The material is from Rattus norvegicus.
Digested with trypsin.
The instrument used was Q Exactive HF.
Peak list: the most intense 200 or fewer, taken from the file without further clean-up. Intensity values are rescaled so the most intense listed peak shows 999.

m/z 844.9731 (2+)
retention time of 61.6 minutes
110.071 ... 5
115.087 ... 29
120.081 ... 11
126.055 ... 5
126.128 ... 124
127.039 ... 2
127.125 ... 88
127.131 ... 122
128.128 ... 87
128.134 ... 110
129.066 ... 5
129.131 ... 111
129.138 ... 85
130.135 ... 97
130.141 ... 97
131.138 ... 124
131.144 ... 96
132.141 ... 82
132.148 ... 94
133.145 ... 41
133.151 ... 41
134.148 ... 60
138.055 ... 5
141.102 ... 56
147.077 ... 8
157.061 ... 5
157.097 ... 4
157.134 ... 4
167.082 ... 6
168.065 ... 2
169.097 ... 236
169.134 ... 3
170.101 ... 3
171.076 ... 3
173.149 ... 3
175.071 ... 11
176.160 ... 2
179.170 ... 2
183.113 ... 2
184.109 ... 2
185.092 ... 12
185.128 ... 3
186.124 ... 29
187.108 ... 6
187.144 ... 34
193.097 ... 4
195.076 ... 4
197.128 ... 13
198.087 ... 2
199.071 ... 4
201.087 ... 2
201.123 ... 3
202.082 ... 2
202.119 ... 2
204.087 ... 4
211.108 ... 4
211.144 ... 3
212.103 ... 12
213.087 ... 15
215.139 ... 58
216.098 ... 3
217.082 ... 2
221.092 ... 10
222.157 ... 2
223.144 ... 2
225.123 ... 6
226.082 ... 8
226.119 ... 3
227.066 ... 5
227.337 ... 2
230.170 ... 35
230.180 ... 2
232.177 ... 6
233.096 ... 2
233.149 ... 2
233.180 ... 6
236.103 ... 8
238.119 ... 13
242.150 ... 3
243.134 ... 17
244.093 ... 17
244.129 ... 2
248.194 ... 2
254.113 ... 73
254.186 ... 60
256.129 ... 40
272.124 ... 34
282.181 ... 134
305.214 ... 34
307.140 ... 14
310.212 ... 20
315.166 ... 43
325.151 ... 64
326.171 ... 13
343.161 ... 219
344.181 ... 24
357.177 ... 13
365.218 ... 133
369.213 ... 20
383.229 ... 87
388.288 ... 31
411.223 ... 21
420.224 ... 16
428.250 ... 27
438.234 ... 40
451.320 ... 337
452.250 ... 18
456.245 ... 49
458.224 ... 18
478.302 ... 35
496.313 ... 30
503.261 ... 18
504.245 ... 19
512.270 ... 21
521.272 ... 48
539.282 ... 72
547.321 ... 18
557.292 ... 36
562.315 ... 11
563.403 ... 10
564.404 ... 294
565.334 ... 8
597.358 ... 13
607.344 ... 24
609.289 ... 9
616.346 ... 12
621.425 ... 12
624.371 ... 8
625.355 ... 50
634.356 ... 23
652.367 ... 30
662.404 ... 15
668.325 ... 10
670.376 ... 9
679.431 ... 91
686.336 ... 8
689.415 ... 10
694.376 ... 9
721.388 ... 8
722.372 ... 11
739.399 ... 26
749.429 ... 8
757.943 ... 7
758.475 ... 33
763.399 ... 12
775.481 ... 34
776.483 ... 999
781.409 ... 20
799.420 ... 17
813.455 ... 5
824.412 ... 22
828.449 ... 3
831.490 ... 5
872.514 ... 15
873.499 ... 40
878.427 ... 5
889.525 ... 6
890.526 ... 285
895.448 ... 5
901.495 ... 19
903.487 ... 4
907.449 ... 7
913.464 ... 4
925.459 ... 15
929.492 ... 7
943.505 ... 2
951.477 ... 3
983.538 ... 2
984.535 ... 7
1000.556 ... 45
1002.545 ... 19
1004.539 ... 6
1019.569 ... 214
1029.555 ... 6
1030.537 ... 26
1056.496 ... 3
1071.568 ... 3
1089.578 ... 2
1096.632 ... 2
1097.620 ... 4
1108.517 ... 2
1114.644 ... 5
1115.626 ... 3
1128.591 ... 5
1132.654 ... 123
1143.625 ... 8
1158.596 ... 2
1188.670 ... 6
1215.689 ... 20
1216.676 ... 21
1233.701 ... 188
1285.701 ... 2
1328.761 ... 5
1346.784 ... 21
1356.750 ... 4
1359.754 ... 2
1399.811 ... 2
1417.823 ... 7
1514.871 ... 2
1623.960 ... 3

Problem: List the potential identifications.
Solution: SSPAITLENPDIK[TMTpro] - 99%

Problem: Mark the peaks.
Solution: 126.128 -> tag reporter; 127.125 -> tag reporter; 127.131 -> tag reporter; 128.128 -> tag reporter; 128.134 -> tag reporter; 129.131 -> tag reporter; 129.138 -> tag reporter; 130.135 -> tag reporter; 130.141 -> tag reporter; 131.138 -> tag reporter; 131.144 -> tag reporter; 132.141 -> tag reporter; 132.148 -> tag reporter; 133.145 -> tag reporter; 133.151 -> tag reporter; 134.148 -> tag reporter; 141.102 -> PA-CO internal; 147.077 -> a2; 157.061 -> b2-H2O; 157.097 -> SP-CO internal; 157.134 -> AI-CO internal; 167.082 -> SP-H2O internal; 169.097 -> PA internal; 170.101 -> PA internal isotope; 175.071 -> b2; 184.109 -> NP-CO internal; 185.092 -> SP internal; 185.128 -> AI internal; 187.144 -> IT-CO internal; 197.128 -> IT-H2O internal; 212.103 -> NP internal; 213.087 -> PD internal; 215.139 -> IT internal; 216.098 -> EN-CO internal; 225.123 -> LE-H2O internal; 226.082 -> EN-H2O internal; 238.119 -> SPA-H2O internal; 243.134 -> LE internal; 244.093 -> EN internal; 244.129 -> a3; 254.113 -> b3-H2O; 256.129 -> SPA internal; 272.124 -> b3; 282.181 -> PAI internal; 305.214 -> intact tag; 315.166 -> a4; 325.151 -> b4-H2O; 326.171 -> PDI internal; 343.161 -> b4; 344.181 -> TLE internal; 357.177 -> LEN internal; 369.213 -> SPAI internal; 383.229 -> PAIT internal; 428.250 -> a5; 438.234 -> b5-H2O; 451.320 -> y1; 456.245 -> b5; 458.224 -> TLEN internal; 496.313 -> PAITL internal; 539.282 -> b6-H2O; 557.292 -> b6; 564.404 -> y2; 625.355 -> PAITLE internal; 652.367 -> b7-H2O; 662.404 -> y3-NH3; 670.376 -> b7; 679.431 -> y3; 749.429 -> y11-NH3^2; 757.943 -> y11^2; 758.475 -> y4-H2O; 776.483 -> y4; 781.409 -> b8-H2O; 799.420 -> b8; 872.514 -> y5-H2O; 873.499 -> y5-NH3; 890.526 -> y5; 895.448 -> b9-H2O; 913.464 -> b9; 1002.545 -> y6-NH3; 1019.569 -> y6; 1108.517 -> b11-NH3; 1114.644 -> y7-H2O; 1115.626 -> y7-NH3; 1132.654 -> y7; 1215.689 -> y8-H2O; 1216.676 -> y8-NH3; 1233.701 -> y8; 1346.784 -> y9; 1399.811 -> y10-H2O; 1417.823 -> y10; 1514.871 -> y11

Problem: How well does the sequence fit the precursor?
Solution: From the calculated m/z, 844.9731, an error of 0.0 ppm follows.

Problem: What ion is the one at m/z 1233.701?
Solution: The peak at m/z 1233.701 comes from y8, that is, the last 8 residues (TLENPDIK), charge 1+.